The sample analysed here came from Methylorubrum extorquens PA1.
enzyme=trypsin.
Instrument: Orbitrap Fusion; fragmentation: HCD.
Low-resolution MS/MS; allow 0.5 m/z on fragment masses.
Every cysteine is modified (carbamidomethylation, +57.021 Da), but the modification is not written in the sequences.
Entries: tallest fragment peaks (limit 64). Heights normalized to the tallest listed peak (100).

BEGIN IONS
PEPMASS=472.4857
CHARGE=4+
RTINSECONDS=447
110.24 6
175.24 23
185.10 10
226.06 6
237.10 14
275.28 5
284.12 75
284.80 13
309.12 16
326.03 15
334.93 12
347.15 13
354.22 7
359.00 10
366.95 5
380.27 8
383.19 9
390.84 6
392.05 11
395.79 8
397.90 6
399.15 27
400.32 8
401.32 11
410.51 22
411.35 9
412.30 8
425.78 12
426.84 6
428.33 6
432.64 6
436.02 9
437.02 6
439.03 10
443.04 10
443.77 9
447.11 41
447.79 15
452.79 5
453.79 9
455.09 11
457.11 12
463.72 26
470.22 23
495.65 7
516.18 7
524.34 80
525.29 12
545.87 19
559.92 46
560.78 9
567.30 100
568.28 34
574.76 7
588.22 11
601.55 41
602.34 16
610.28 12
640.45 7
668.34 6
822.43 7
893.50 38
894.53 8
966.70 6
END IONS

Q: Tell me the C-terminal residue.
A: Arginine (R)

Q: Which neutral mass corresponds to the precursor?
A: 1885.914 Da = 4 × (m/z − 1.00728).

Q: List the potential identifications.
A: HVQRGDEAPGATTPASHR
ID confidence: firm, 99%

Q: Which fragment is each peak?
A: {"y1": 175.24, "y3": 399.15, "y4": 470.22, "y5": 567.30, "y5++": 284.12, "y6": 668.34, "y6++": 334.93, "b2": 237.10, "b8": 893.50, "b8++": 447.11, "b9++": 495.65, "b10++": 524.34, "b11++": 559.92, "b12++": 610.28, "b12-H2O++": 601.55, "b3-H2O or b6++": 347.15, "y3 13C": 400.32, "y5 13C": 568.28, "b8 13C": 894.53}

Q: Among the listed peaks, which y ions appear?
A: y1, y3, y4, y5 and y6.

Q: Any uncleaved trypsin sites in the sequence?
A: Yes; the enzyme missed 1, after R4.

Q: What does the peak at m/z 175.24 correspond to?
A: The ion at m/z 175.24 is y1, corresponding to the last residue (R), charge 1+.

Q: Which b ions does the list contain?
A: b2, b8, b9, b10, b11 and b12.